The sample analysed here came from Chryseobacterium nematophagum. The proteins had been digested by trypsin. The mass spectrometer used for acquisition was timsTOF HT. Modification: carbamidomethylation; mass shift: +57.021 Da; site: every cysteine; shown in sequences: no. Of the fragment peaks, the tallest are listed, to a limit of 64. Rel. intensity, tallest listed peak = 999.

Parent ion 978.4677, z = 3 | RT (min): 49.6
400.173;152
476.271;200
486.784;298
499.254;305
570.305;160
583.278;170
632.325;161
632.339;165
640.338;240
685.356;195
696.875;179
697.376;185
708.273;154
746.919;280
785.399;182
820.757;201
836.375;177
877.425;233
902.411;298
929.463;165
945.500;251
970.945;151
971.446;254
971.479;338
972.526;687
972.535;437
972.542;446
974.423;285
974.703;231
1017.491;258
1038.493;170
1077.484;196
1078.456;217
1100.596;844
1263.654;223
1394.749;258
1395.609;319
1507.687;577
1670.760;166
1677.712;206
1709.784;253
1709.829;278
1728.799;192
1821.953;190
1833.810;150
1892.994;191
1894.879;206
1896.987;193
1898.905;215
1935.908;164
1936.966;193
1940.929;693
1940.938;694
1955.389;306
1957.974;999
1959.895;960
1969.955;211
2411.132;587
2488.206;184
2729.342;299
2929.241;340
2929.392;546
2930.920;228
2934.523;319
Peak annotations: 476.271 -> y4, 972.535 -> y9, 1100.596 -> y11, 1263.654 -> y12, 632.339 -> y12^2, 1017.491 -> y18^2, 499.254 -> b5, 685.356 -> b7, 1507.687 -> b14, 1670.760 -> b15, 1833.810 -> b16
Best candidate: QGDVVSVTNSEYDLYYGAPSNVVLDTK
Match confidence: strong, 90%
Monoisotopic mass: 2932.3978 Da; Intensity explained: 18%; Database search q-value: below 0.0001; Neutral mass: 2932.381 Da; Stretches of unproven order: Q1-V5, S6-V7, T8-N9, S10-L14, G17-A18, P19-V23, L24-K27